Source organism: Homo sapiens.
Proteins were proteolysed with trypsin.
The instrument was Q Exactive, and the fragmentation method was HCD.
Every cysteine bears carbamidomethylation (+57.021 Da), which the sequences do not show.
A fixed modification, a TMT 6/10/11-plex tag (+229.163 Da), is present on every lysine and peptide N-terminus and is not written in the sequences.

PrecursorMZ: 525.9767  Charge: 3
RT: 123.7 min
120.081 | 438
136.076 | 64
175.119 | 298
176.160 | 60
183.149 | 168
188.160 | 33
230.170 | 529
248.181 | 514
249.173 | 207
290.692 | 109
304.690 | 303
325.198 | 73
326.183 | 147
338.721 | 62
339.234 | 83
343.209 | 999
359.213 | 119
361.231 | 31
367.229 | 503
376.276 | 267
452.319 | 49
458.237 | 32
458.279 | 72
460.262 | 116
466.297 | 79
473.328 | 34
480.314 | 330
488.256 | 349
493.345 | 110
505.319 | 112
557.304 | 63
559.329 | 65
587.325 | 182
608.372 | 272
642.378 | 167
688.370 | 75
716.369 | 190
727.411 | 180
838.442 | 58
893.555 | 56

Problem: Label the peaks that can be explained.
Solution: 175.119 -> y1 +R, 343.209 -> y3 +PA, 458.237 -> y4 +D, 557.304 -> y5 +V, 727.411 -> y7 +GL, 367.229 -> b1 +H, 480.314 -> b2 +L, 608.372 -> b3 +Q, 304.690 -> b3 2+, 361.231 -> b4 2+ +L, 325.198 -> y3-H2O, 326.183 -> y3-NH3, 838.442 -> y8-NH3, 339.234 -> a1, 452.319 -> a2, 230.170 -> whole tag

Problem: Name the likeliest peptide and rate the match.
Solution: HLQLQGLVDPAR - firm, 99%

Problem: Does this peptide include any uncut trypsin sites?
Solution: Zero missed sites.

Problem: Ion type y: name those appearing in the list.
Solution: y1, y3, y4, y5 and y7.

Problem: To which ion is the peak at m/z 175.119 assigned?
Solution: Identity of m/z 175.119: y1 - the last residue (R), charge 1+.

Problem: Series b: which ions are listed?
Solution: b1, b2, b3 and b4.